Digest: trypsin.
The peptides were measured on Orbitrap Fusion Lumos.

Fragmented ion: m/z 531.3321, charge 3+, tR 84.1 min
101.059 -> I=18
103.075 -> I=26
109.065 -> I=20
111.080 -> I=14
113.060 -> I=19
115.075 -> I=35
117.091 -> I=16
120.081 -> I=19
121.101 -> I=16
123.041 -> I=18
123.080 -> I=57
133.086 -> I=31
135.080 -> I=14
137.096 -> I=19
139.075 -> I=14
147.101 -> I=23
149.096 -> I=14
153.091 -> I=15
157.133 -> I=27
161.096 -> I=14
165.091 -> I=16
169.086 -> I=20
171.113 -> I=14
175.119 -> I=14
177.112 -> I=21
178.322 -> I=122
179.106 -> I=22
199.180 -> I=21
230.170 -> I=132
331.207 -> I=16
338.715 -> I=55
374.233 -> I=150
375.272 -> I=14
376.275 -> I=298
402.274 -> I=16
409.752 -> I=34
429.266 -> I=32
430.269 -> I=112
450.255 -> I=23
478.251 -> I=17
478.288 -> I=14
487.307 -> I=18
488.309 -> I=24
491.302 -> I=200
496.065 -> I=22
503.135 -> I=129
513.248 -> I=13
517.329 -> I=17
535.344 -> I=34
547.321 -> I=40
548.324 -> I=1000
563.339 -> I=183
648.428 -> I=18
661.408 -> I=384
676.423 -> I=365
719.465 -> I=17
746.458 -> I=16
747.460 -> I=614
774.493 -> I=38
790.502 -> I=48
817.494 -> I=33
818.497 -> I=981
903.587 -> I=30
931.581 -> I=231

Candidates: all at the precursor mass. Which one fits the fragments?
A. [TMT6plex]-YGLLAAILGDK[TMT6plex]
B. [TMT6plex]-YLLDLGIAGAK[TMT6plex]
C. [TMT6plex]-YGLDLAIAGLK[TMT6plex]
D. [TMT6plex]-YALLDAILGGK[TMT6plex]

Option A: [TMT6plex]-YGLLAAILGDK[TMT6plex]. The number of matched b and y ions is 12 for A, 1 for B, 3 for C and 1 for D.

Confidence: 99%
Annotation: [(548.324, "y3"), (818.497, "b6"), (747.460, "b5"), (661.408, "y4"), (676.423, "b4"), (376.275, "y1"), (931.581, "b7"), (491.302, "y2"), (563.339, "b3"), (230.170, "intact tag"), (790.502, "a6"), (774.493, "y5"), (535.344, "a3"), (903.587, "a7"), (450.255, "b2"), (648.428, "a4"), (719.465, "a5"), (331.207, "y4^2+"), (171.113, "internal GL")]